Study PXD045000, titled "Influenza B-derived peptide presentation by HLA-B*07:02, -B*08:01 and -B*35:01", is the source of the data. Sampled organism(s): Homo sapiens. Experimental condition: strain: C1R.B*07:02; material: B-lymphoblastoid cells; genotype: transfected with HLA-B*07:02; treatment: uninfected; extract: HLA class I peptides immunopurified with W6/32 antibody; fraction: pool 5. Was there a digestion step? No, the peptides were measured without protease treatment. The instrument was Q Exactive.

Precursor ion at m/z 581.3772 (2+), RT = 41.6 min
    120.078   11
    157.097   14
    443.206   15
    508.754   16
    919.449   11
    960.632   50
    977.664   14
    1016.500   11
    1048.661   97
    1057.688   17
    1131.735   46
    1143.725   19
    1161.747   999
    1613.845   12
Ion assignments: a2 = 157.10; y8-NH3 = 960.63; y8 = 977.66; y9-NH3 = 1057.69; precursor = 1161.75
Candidates, best first:
1. SPPLRPRLLL	0.60
2. another sequence or form	0.40
Precursor neutral mass: 1160.740 Da